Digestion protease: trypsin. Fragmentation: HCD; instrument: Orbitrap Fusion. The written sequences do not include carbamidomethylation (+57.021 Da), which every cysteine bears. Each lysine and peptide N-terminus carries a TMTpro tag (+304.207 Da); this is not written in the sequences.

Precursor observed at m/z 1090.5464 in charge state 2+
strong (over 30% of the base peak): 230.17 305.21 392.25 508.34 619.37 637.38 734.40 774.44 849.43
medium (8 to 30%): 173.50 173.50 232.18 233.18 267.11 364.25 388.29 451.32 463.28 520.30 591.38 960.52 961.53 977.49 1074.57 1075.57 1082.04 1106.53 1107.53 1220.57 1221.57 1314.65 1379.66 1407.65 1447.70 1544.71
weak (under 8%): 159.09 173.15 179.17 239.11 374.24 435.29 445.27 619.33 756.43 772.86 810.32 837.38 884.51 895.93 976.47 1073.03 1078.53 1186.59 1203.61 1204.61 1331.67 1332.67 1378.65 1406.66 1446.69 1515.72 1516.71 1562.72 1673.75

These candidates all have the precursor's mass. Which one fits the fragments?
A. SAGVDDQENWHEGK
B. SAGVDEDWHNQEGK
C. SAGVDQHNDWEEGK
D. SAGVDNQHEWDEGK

Select A (SAGVDDQENWHEGK). How many b and y ions does each candidate match? 19 for A, 9 for B, 9 for C and 11 for D.

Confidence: 99%
Ion assignments: 159.09 = imm. W, 239.11 = int. HE-CO, 267.11 = int. HE, 305.21 = whole tag, 364.25 = a(1), 392.25 = b(1), 435.29 = a(2), 445.27 = b(2)-H2O, 451.32 = y(1), 463.28 = b(2), 508.34 = y(2), 520.30 = b(3), 591.38 = a(4), 619.37 = b(4), 637.38 = y(3), 734.40 = b(5), 756.43 = y(4)-H2O, 774.44 = y(4), 849.43 = b(6), 960.52 = y(5), 961.53 = y(5)+i, 977.49 = b(7), 1074.57 = y(6), 1075.57 = y(6)+i, 1078.53 = a(8), 1082.04 = precursor-NH3²⁺, 1106.53 = b(8), 1107.53 = b(8)+i, 1203.61 = y(7), 1204.61 = y(7)+i, 1220.57 = b(9), 1221.57 = b(9)+i, 1314.65 = y(8)-NH3, 1331.67 = y(8), 1332.67 = y(8)+i, 1378.65 = a(10), 1379.66 = a(10)+i, 1406.66 = b(10), 1446.69 = y(9)